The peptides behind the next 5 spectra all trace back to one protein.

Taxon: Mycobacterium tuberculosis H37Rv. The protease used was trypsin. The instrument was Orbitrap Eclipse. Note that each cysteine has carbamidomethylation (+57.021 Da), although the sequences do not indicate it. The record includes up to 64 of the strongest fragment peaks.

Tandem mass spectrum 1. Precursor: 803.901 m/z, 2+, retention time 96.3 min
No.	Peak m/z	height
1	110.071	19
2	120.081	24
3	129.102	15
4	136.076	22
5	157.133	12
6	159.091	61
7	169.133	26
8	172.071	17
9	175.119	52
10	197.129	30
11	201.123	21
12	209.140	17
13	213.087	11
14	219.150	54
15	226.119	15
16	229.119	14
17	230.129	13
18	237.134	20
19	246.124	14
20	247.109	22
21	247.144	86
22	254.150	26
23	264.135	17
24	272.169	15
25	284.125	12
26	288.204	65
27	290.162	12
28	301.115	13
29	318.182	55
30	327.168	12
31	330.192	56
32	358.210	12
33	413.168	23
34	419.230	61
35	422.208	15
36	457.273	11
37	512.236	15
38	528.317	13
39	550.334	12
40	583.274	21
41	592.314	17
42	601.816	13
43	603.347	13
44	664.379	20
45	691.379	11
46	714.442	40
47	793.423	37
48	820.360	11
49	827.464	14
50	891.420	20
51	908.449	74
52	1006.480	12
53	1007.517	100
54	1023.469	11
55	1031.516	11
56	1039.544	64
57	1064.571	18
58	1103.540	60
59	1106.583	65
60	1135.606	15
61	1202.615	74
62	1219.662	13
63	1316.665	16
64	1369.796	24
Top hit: VFAWPDAEVAVM[+15.9949]GAK, secure
Fragment matches: 120.081 imm F; 129.102 y1-H2O+; 159.091 imm W; 201.123 y2-NH3+; 219.150 a2+; 247.144 b2+; 284.125 int(PDA); 318.182 b3+; 358.210 y4-CH4SO+; 413.168 int(PDAE); 422.208 y4+; 512.236 int(PDAEV); 528.317 y6-CH4SO+; 583.274 int(PDAEVA); 592.314 y6+; 691.379 y7+; 827.464 y9-CH4SO+; 1006.480 y10+; 1039.544 y11-CH4SO+; 1103.540 y11+

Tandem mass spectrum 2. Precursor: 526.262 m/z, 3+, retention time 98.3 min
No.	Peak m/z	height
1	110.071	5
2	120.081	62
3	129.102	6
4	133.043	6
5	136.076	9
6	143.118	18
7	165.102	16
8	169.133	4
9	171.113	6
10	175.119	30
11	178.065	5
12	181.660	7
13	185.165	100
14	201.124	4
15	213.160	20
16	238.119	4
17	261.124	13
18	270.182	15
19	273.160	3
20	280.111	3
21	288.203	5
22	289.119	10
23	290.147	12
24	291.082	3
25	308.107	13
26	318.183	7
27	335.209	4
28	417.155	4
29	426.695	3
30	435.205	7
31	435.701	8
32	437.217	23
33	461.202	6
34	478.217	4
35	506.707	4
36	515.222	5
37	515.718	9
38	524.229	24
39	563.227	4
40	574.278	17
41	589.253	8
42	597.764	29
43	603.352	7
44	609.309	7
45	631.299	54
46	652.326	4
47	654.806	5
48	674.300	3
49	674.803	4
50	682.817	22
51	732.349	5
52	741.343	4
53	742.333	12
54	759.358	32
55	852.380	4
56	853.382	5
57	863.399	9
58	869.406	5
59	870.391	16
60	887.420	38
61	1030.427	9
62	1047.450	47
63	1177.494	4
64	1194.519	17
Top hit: LVGLFCQQGHFDR, secure
Fragment matches: 110.071 imm H; 120.081 imm F; 133.043 imm C(cam); 143.118 int(GL-CO); 171.113 int(GL); 175.119 y1+; 185.165 a2+; 213.160 b2+; 270.182 b3+; 280.111 int(FC-CO); 290.147 y2+; 308.107 int(FC); 318.183 int(GLF); 417.155 int(CQQ); 435.205 y7-H2O++; 435.701 y7-NH3++; 437.217 y3+; 478.217 int(GLFC); 515.222 y8-H2O++; 515.718 y8-NH3++; 524.229 y8++; 574.278 y4+; 589.253 y9-NH3++; 597.764 y9++; 631.299 y5+; 674.300 y11-NH3++; 674.803 y11-NH3++ M+1; 682.817 y11++; 732.349 y12++; 741.343 y6-H2O+; 742.333 y6-NH3+; 759.358 y6+; 869.406 y7-H2O+; 870.391 y7-NH3+; 887.420 y7+; 1030.427 y8-NH3+; 1047.450 y8+; 1177.494 y9-NH3+; 1194.519 y9+

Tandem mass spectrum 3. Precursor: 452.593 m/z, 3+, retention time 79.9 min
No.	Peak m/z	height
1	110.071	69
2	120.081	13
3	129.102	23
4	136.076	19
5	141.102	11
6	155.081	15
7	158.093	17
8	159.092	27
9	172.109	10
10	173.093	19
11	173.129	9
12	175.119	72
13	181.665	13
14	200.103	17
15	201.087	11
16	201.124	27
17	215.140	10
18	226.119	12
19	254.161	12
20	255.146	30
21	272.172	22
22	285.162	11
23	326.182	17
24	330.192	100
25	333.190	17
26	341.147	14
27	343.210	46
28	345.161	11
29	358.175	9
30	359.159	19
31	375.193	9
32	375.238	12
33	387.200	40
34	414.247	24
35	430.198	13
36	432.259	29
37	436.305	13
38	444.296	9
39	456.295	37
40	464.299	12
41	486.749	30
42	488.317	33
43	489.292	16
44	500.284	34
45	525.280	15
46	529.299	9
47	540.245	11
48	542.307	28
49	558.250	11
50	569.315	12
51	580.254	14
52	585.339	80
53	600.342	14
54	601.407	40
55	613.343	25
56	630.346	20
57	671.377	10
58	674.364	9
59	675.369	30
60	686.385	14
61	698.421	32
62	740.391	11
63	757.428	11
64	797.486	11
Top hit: SKLTEALAQAPAR, secure
Fragment matches: 158.093 y1-NH3+; 172.109 y3++; 175.119 y1+; 326.182 y3-NH3+; 343.210 y3+; 414.247 y4+; 525.280 y5-NH3+; 542.307 y5+; 613.343 y6+; 630.346 b6+
Likely co-fragmented peptide: AESAAQVIELAPR (3+), giving 201.087 b2+; 272.172 y2+; 359.159 b4+; 456.295 y4+; 558.250 b6+; 585.339 y5+; 698.421 y6+; 797.486 y7+

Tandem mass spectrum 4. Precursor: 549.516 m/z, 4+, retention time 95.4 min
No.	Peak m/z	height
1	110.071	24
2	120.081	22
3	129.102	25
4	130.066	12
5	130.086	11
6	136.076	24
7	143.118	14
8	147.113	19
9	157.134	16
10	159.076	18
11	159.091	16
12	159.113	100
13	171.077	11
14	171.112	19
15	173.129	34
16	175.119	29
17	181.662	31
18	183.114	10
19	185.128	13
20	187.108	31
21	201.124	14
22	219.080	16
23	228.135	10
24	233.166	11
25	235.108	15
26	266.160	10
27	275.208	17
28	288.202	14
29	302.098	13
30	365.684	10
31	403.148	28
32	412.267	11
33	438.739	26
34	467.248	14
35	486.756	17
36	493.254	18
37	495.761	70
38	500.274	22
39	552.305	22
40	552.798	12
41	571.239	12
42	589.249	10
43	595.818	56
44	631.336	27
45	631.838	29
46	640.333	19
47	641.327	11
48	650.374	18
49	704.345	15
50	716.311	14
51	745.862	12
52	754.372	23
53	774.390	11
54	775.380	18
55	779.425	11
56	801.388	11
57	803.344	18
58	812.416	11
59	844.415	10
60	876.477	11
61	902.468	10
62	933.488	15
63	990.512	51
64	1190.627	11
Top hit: SVTGEDVDMASLGGPETHHKK, secure
Fragment matches: 110.071 imm H; 129.102 y1-H2O+; 130.086 y1-NH3+; 143.118 int(LG-CO); 147.113 y1+; 159.076 int(TG); 159.113 a2+; 171.112 int(LG); 173.129 int(VT-CO); 183.114 int(VT-H2O); 187.108 b2+; 201.124 int(VT); 228.135 int(LGG); 266.160 int(HK); 275.208 y2+; 302.098 int(GED); 403.148 int(TGED); 412.267 y3+; 438.739 y7++; 467.248 y8++; 486.756 y9-H2O++; 495.761 y9++; 552.305 y10++; 571.239 b6-H2O+; 589.249 b6+; 595.818 y11++; 631.336 y12++; 631.838 y12++ M+1; 650.374 y5+; 745.862 y14-NH3++; 754.372 y14++; 779.425 y6+; 803.344 b8+; 876.477 y7+; 933.488 y8+; 990.512 y9+; 1190.627 y11+

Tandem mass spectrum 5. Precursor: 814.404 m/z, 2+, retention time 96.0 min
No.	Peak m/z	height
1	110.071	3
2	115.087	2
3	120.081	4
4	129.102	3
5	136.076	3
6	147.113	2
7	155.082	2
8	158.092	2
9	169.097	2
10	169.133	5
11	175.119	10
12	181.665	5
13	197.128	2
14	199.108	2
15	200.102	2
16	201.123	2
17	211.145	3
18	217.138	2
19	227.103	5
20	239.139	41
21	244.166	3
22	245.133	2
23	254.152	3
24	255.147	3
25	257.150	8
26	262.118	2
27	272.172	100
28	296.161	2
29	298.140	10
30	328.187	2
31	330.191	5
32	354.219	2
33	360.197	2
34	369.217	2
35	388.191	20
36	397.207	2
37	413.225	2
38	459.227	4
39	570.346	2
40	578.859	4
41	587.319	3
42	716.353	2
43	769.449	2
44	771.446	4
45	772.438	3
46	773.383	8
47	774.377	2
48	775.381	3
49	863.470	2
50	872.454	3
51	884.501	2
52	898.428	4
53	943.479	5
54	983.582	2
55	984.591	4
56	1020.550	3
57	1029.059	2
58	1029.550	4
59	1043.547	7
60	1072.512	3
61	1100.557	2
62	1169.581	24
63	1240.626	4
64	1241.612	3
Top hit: [+42.0106]-TIMAPEAVGESLDPR, secure
Fragment matches: 158.092 y1-NH3+; 169.097 int(AP); 175.119 y1+; 199.108 int(PE-CO); 201.123 int(SL); 217.138 int(IM-CO); 227.103 int(PE); 239.139 b2-H2O+; 245.133 int(IM); 255.147 y2-NH3+; 257.150 b2+; 272.172 y2+; 298.140 int(APE); 360.197 a3+; 388.191 b3+; 397.207 int(PEAV); 413.225 int(IMAP); 459.227 b4+; 587.319 y5+; 716.353 y6+; 773.383 y7+; 872.454 y8+; 943.479 y9+; 1072.512 y10+; 1169.581 y11+; 1240.626 y12+; 1241.612 b12+

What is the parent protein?
Biotin-dependent acetyl-/propionyl-coenzyme A carboxylase beta6 subunit (accD6, P9WQH5).

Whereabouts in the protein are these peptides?
TIMAPEAVGESLDPR (2-16), SVTGEDVDMASLGGPETHHKK (167-187), LVGLFCQQGHFDR (208-220), VFAWPDAEVAVMGAK (381-395), SKLTEALAQAPAR (452-464).

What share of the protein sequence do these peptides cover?
A total of 77 of 473 residues (16%).